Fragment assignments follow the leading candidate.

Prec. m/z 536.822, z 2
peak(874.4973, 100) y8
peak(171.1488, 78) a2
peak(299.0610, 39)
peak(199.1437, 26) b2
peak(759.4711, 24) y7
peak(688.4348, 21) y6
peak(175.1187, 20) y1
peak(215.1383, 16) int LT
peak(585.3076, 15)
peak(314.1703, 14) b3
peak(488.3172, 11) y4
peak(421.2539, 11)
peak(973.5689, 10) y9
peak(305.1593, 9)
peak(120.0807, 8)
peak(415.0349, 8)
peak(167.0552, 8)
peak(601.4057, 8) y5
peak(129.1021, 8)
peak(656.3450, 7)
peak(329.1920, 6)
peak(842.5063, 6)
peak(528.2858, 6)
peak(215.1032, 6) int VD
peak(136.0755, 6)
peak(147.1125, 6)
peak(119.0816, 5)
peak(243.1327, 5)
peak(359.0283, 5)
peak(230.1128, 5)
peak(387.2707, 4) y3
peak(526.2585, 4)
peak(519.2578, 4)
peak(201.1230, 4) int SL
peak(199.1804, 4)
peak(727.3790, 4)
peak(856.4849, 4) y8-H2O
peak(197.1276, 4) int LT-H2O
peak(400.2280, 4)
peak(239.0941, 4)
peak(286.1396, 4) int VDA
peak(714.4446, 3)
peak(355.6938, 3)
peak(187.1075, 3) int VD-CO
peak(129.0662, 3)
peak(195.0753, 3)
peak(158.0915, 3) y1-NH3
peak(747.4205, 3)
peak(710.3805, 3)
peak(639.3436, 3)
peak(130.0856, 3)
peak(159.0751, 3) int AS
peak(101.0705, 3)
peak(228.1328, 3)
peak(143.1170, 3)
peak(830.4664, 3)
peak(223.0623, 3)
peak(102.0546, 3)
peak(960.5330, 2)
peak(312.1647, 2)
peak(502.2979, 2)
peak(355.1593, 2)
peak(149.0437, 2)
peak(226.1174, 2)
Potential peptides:
#1 VVDASLTLVR 99%
PTMs: none
Chemical formula: C47H85N13O15
Monoisotopic mass: 1071.6288 Da
Intensity explained: 60%
Backbone bonds with an ion: 8 of 9
Protein: Arginase (AXG93_1502s1120, A0A176WF91)
Precursor neutral mass: 1071.629 Da
Residues whose order the peaks leave open: L8-V9

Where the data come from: The sample originates from Marchantia polymorpha. Conditions of this sample: run type: fraction series; material: thallus with rhizoids; pooled conditions: Tak-1, Tak-2, Mpfer-1, Mpmri-1; extract: strong cation exchange fractionation; fraction: SCX fraction 6. Digestion enzyme: trypsin. MS2 spectra: HCD, acquired on Q Exactive Plus.